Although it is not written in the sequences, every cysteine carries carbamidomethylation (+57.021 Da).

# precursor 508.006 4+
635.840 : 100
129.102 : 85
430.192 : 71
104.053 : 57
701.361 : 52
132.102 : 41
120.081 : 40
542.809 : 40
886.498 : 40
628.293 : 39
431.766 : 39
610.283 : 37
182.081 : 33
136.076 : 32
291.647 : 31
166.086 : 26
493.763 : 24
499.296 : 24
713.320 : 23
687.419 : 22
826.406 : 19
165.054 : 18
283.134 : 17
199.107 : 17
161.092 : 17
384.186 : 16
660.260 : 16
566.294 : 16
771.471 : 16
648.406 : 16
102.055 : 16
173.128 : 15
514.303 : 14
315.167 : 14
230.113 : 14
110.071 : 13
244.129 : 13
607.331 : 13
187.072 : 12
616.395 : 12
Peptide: KADDPTMGEGPDKARSQLL
Probability correct: 0.99
Source protein: Syntaxin-binding protein 1 (STXBP1, P61764)
Species: Homo sapiens
Fragment annotation: 102.06 imm(E) | 104.05 imm(M) | 132.10 y1 | 187.07 int(AD) | 199.11 int(PT) | 244.13 int(DK) | 315.17 b3 | 430.19 b4 | 514.30 y9++ | 542.81 y10++ | 607.33 y11++ | 610.28 b6-H2O | 628.29 b6 | 635.84 y12++ | 687.42 y6 | 701.36 y13++

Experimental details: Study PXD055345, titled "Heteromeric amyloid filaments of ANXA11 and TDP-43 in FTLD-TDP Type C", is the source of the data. The sample was sourced from Homo sapiens. Experimental condition: material: prefrontal cortex, sarkosyl-insoluble filament extract; clinical group: FTLD-TDP type C; extract: sarkosyl-insoluble, chymotrypsin digest; fraction: 2. Cleaved with chymotrypsin. For these measurements the instrument was Q Exactive Plus and fragmentation was done by HCD.